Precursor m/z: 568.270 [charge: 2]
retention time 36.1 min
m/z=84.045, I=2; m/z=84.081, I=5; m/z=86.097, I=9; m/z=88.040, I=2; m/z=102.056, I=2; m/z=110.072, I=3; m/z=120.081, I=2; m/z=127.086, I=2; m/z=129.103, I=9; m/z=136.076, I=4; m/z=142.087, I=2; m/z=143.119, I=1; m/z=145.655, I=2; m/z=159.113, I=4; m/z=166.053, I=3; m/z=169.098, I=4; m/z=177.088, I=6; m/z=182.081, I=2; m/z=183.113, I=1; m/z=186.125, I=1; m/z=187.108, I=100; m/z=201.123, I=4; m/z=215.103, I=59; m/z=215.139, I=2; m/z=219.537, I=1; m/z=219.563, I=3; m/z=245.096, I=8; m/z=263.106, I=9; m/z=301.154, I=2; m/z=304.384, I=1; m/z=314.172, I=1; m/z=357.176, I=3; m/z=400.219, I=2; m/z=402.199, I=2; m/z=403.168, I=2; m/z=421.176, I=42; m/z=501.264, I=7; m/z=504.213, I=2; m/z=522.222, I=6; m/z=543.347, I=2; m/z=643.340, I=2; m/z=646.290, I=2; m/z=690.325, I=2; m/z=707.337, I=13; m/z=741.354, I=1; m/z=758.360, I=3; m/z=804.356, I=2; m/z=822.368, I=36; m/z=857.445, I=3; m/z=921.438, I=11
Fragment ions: 177.088 = y2, 421.176 = y4, 522.222 = y5, 707.337 = y7, 822.368 = y8, 921.438 = y9, 215.103 = b2, 314.172 = b3, 357.176 = y4-CH4SO, 403.168 = y4-H2O, 504.213 = y5-H2O, 643.340 = y7-CH4SO, 804.356 = y8-H2O, 88.040 = a1, 187.108 = a2, 186.125 = internal GK, 245.096 = internal PM[Oxidation], 301.154 = internal DGK, 400.219 = internal VDGK, 402.199 = internal DGKT, 84.081 = K-NH3 immonium
Top candidate: DVVDGKTPM[Oxidation]SA
Estimated confidence: 0.99
Modified residues: oxidation on M9; Calculated monoisotopic mass: 1134.5227 Da; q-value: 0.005; Protein: Pannexin-1 (PANX1, Q96RD7); Position in protein: 376-386; Measured neutral mass: 1134.525 Da

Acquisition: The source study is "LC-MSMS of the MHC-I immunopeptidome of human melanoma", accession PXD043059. Species of origin: Homo sapiens. Conditions of this sample: extract: MHC class I immunoprecipitated peptides. A protease was not used on the sample before the peptides were measured. Instrument | orbitrap.